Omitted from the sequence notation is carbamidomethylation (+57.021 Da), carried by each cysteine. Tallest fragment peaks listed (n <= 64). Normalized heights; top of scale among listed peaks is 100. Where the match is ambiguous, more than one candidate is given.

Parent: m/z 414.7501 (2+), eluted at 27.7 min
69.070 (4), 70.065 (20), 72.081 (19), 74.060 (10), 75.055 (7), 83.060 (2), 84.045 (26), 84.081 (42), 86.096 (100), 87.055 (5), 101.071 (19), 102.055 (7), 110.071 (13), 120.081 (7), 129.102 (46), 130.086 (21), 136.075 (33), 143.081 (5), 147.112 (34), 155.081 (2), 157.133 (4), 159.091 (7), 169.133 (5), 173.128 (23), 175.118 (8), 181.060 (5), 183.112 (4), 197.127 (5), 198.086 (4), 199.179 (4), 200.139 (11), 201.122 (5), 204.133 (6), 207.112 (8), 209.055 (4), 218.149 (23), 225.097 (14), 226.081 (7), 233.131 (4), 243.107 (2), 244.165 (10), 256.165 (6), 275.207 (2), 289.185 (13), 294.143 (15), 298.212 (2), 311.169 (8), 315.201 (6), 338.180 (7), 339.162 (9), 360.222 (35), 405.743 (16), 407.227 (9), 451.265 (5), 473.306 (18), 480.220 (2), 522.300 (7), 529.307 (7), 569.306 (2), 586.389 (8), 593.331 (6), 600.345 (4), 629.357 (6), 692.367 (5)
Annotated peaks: 84.045 (imm Q-NH3) | 84.081 (imm K-NH3) | 86.096 (imm L/I) | 87.055 (imm N) | 101.071 (a1) | 129.102 (y1-H2O) | 130.086 (y1-NH3) | 143.081 (int AA) | 147.112 (y1) | 200.139 (y2-H2O) | 201.122 (y2-NH3) | 218.149 (y2) | 225.097 (b2-H2O) | 226.081 (b2-NH3) | 243.107 (b2) | 256.165 (int IAA) | 289.185 (y3) | 298.212 (int IIA) | 338.180 (b3-H2O) | 339.162 (b3-NH3) | 360.222 (y4) | 405.743 (parent-H2O++) | 451.265 (b4-H2O) | 473.306 (y5) | 522.300 (b5-H2O) | 586.389 (y6) | 593.331 (b6-H2O)
Possible peptides:
#1 QNIIAAAK: 0.99
Bond coverage: 6 of 7
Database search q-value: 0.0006
From protein: TLN (MEDL_3174, A0A8S3Q0V7)
Residues: 592-599
Protein's organism: Mytilus edulis
Neutral mass: 827.486 Da
Order not fixed by the main ion series: Q1-N2

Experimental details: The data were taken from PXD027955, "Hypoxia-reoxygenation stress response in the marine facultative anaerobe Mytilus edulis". organism=Mytilus edulis. Recorded for this sample: material: digestive gland mitochondria; extract: phosphoprotein enrichment; treatment: normoxic control. The digestion used trypsin. The instrument in this experiment was Q Exactive.